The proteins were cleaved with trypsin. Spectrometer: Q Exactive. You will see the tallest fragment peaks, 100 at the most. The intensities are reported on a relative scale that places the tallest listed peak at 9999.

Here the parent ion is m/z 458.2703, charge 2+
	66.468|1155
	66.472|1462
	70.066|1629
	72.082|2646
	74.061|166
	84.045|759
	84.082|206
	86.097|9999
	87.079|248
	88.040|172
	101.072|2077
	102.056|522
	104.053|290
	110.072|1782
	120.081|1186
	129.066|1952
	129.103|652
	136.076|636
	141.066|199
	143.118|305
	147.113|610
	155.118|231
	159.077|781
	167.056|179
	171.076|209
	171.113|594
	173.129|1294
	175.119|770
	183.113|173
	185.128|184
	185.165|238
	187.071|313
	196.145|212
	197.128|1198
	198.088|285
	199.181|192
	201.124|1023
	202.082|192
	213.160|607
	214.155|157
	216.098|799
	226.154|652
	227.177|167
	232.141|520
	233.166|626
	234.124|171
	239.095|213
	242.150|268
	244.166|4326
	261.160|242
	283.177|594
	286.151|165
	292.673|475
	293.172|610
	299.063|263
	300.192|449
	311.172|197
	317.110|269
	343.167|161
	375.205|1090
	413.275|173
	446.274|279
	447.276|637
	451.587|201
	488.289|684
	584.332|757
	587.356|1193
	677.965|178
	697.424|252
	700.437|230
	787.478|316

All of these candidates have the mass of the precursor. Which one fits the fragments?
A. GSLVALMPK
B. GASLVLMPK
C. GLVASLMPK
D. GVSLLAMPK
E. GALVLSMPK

Chosen: B (GASLVLMPK).

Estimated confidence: 0.99
Fragment assignments:
86.10: immonium L/I
244.17: y2+
72.08: immonium V
101.07: a2+
129.07: b2+
70.07: immonium P
173.13: SL-CO internal
587.36: y5+
375.21: y3+
201.12: SL internal
216.10: b3+
159.08: AS internal
488.29: y4+
129.10: y1-H2O+
226.15: y2-H2O+
147.11: y1+
213.16: LV internal
300.19: SLV internal
787.48: y7+
104.05: immonium M
198.09: b3-H2O+
185.17: LV-CO internal
700.44: y6+
84.08: immonium K-NH3
141.07: AS-H2O internal
311.17: b4-H2O+
413.28: SLVL internal
183.11: SL-H2O internal